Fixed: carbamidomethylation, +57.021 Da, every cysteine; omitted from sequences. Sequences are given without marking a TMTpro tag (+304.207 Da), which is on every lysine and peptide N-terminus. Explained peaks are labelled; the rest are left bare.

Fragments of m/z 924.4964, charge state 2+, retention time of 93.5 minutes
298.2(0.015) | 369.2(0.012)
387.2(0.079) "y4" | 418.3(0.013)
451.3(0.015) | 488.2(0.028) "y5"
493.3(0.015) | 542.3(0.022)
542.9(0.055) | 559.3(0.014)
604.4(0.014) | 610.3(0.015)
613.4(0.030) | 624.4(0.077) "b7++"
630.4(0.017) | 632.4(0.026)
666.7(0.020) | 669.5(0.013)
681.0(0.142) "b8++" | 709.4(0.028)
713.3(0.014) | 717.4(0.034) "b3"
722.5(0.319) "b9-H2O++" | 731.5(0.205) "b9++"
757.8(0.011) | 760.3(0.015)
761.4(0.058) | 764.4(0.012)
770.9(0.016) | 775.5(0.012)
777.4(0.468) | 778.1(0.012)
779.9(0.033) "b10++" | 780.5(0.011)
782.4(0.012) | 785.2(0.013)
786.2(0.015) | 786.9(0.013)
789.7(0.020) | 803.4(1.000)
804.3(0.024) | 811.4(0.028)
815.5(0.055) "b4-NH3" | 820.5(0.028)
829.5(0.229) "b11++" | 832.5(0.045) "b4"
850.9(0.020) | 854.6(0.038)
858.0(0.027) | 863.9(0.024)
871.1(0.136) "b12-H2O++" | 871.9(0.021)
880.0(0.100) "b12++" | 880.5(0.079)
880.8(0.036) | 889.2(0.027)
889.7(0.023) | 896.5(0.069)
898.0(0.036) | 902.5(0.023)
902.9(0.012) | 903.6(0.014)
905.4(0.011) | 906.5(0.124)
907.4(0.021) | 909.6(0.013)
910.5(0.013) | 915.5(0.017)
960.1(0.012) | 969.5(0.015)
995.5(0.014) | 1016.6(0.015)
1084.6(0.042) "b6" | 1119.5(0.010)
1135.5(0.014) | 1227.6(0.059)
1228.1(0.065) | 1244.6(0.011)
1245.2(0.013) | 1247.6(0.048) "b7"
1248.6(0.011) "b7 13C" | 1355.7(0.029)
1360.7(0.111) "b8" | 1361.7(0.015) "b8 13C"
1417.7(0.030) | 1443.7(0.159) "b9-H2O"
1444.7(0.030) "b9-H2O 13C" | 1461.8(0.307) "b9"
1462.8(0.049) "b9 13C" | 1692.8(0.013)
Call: WLIDHDYLTPVTA - near certain, 99%
Modifications: only the fixed ones
Theoretical neutral mass: 1846.9790 Da
Error: -0.4 ppm
Source protein: TNT domain-containing protein (KY5_7796, A0A291QMU7)
Position in protein: 219-231
Taxon: Streptomyces formicae

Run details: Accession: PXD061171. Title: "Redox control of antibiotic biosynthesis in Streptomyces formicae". The sample analysed here came from Streptomyces formicae. Sample details: material: whole-cell biomass; medium: SFM agar; time: 5 days growth. Protease used: trypsin. Instrument: Orbitrap Eclipse (fragmentation by CID). Fragment tolerance: 0.5 m/z.